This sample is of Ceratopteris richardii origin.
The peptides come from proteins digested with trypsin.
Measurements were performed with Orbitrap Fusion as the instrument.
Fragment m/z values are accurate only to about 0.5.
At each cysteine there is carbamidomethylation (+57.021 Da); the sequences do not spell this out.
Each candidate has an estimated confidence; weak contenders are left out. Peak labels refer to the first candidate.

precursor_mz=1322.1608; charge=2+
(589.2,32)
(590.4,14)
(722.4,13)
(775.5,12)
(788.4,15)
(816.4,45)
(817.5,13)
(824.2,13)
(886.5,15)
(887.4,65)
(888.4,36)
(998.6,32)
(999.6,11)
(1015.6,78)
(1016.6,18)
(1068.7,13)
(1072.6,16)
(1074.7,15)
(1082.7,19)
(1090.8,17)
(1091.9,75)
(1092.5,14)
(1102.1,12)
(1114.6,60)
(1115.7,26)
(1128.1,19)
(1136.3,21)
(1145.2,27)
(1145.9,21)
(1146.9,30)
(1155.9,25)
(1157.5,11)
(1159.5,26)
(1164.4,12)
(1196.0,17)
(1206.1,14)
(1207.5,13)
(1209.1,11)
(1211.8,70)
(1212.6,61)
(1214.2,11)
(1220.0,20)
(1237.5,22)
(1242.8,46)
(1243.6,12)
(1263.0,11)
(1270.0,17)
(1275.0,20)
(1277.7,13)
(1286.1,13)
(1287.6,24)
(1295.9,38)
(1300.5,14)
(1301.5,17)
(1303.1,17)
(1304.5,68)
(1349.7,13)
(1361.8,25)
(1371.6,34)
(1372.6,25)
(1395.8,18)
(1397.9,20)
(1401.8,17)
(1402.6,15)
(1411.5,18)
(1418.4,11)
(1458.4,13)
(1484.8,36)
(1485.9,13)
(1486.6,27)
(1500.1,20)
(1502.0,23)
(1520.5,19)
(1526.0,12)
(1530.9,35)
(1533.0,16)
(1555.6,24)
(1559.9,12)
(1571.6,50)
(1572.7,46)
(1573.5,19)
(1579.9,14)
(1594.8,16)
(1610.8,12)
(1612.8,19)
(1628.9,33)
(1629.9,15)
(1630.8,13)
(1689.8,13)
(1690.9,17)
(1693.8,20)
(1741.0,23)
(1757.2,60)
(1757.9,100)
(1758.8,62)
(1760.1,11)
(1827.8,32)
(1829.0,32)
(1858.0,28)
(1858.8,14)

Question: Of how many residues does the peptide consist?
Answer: A total of 23 residues.

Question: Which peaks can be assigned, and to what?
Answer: 589.2 y5, 816.4 y7, 887.4 y8, 1015.6 y9, 1114.6 y10, 1242.8 y11, 1371.6 y12, 1484.8 y13, 1571.6 y14, 1757.9 y15, 1091.9 y19(2+), 886.5 b8, 1072.6 b9, 1159.5 b10, 1401.8 b12, 1628.9 b14, 1757.2 b15, 1827.8 b16, 1610.8 b14-H2O, 590.4 y5 iso1, 817.5 y7 iso1, 888.4 y8 iso1, 1016.6 y9 iso1, 1115.7 y10 iso1, 1372.6 y12 iso1, 1485.9 y13 iso1, 1572.7 y14 iso1, 1629.9 b14 iso1, 1758.8 y15 iso1, 1829.0 b16 iso1

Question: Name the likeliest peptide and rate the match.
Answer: AVYQPDLVWSLEQVQANINDANR [confident]

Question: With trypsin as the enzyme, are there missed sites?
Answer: Zero missed sites.

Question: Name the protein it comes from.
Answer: Sulfurtransferase (KP509_14G038900, A0A8T2T8R1), residues 264 to 286.